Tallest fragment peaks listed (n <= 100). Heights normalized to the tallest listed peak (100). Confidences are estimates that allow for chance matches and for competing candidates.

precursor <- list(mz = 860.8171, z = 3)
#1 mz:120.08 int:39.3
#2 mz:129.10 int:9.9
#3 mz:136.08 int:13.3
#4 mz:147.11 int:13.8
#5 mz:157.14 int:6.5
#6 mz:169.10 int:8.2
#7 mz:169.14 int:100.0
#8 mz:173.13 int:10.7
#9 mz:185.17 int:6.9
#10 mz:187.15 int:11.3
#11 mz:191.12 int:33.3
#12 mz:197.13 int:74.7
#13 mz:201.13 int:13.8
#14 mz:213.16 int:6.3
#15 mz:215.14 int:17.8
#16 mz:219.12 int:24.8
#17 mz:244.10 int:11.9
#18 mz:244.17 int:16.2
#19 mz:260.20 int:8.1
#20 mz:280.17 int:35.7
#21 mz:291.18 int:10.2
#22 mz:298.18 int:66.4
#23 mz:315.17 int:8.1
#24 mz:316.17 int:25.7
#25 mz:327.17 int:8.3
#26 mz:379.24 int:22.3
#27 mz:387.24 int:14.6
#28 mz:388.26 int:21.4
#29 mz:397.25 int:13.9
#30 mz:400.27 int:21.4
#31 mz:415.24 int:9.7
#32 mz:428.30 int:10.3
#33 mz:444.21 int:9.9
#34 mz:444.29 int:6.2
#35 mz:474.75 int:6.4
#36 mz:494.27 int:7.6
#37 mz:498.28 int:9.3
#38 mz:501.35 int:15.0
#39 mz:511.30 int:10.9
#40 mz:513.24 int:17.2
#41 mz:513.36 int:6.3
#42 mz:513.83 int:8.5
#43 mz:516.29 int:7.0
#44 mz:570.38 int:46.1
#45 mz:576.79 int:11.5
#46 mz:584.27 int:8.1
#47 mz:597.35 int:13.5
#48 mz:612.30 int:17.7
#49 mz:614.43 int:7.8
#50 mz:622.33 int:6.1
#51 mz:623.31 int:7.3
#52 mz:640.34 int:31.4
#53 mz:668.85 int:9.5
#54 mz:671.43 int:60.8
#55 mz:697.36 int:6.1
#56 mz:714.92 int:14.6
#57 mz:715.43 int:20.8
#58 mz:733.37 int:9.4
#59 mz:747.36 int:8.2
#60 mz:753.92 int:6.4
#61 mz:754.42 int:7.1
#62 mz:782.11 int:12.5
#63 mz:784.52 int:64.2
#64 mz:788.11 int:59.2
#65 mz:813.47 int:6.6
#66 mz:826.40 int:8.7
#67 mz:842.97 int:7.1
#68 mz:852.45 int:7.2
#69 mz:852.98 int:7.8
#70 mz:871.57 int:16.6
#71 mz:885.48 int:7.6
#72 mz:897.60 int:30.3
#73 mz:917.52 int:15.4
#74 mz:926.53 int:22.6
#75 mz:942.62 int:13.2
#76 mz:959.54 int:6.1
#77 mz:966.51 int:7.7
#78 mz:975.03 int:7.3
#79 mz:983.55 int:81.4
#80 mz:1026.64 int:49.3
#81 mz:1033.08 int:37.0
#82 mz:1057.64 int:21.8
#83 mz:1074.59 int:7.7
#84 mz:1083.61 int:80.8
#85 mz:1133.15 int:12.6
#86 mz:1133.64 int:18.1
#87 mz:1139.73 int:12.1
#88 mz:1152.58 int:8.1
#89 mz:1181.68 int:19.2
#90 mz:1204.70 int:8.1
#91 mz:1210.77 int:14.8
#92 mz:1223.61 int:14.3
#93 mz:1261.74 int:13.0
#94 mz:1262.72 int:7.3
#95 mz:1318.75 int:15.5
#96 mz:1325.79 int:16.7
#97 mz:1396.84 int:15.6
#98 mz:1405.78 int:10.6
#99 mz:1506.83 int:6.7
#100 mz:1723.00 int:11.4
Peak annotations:
* 147.11 = y1 +K
* 244.17 = y2 +P
* 400.27 = y3 +R
* 513.36 = y4 +I
* 570.38 = y5 +G
* 671.43 = y6 +T
* 784.52 = y7 +L
* 897.60 = y8 +I
* 1026.64 = y9 +E
* 513.83 = y9++
* 1139.73 = y10 +I
* 1210.77 = y11 +A
* 1325.79 = y12 +D
* 1396.84 = y13 +A
* 813.47 = y15++ +TQ
* 1723.00 = y16 +P
* 926.53 = y17++ +E
* 983.55 = y18++ +N
* 1033.08 = y19++ +V
* 1083.61 = y20++ +T
* 1133.15 = y21++ +V
* 1181.68 = y22++ +P
* 788.11 = y22+++
* 219.12 = b2 +FA
* 316.17 = b3 +P
* 415.24 = b4 +V
* 516.29 = b5 +T
* 129.10 = y1-H2O
* 917.52 = y17-H2O++
* 975.03 = y18-NH3++
* 1074.59 = y20-H2O++
* 498.28 = b5-H2O
* 597.35 = b6-H2O
* 191.12 = a2
* 387.24 = a4
* 169.10 = AP internal
* 169.14 = PV-CO internal
* 173.13 = VT-CO internal
* 197.13 = PV internal
* 201.13 = VT internal
* 244.10 = NE internal
* 280.17 = PVT-H2O internal
* 298.18 = PVT internal
* 315.17 = TVN internal
* 327.17 = PTQ internal
* 397.25 = PVTV internal
* 444.21 = TVNE internal
* 511.30 = PVTVN internal
* 513.24 = PTQAD internal
* 584.27 = PTQADA internal
* 640.34 = PVTVNE internal
* 120.08 = Imm-F
Peptide: FAPVTVNEPTQADAIEILTGIRPK (confidence 99%)
Modifications: none
Formula: C116H190N30O36
Calculated monoisotopic mass: 2579.3959 Da
Precursor error: +13.0 ppm
Intensity explained: 72%
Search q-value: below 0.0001
Order taken from the database: F1-A2, T10-Q11
Probably co-isolated: ITTSGGFDASGLIIGAIK, charge 2, m/z 860.99; its peaks: b2 215.14, y2 260.20, y4 388.26, y5 501.35, y6 614.43, y9 871.57, y10 942.62, y11 1057.64, y13 1261.74, y14 1318.75, y15 1405.78

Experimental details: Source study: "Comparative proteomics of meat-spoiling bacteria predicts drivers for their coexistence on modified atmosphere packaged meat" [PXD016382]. Sample details: material: bacterial cells; medium: meat simulation medium; time: exponential growth phase. Proteolysis: trypsin. Recorded with HCD fragmentation (instrument: Q Exactive HF-X).